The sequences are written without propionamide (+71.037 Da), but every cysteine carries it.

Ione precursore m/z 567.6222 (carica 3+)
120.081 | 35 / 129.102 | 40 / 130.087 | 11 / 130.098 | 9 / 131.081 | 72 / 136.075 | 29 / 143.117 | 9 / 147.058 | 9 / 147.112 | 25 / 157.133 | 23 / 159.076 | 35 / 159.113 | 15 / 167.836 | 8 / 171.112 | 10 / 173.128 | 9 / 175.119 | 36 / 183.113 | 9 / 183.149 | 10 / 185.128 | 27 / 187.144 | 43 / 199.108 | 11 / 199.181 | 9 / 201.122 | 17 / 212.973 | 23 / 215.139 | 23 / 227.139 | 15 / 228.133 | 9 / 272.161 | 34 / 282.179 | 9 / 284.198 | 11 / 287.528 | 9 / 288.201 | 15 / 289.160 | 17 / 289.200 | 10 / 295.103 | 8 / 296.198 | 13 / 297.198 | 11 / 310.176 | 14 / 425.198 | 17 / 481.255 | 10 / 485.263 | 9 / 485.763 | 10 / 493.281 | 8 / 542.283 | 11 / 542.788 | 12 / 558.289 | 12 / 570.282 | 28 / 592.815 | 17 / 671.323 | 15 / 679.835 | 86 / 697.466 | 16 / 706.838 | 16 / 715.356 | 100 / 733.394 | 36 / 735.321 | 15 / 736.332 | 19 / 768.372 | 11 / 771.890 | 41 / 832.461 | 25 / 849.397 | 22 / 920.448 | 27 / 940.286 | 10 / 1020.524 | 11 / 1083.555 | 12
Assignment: SALACTNHVW[Dioxidation]LLNR [probable, 85%]
Elemental formula: C73H117N23O22S; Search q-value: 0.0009; Protein: Aminopeptidase N (ANPEP, P79098); Organism: Bos taurus; Order taken from the database: S1-A2, W10-L12
What each peak is: y11 2+ 715.356; y10 2+ 679.835; a2 131.081; y12 2+ 771.890; y5 733.394; y1 175.119; b2 159.076; b3 272.161; internal AL 185.128; y6 832.461; internal AL-CO 157.133; y9 2+ 592.815; y2 289.160; y11-NH3 2+ 706.838; y10-NH3 2+ 671.323; y8 2+ isotope 542.788; y8 1083.555; y8 2+ 542.283; y7 2+ isotope 485.763; internal LN 228.133; y7 2+ 485.263

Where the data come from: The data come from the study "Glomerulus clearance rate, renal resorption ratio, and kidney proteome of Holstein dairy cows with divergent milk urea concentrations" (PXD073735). organism=Bos taurus. Sample conditions: strain: German Holstein; material: kidney cortex and medulla; medium: total mixed ration, 15% crude protein. Digestion protease: trypsin. These spectra were measured on Q Exactive HF.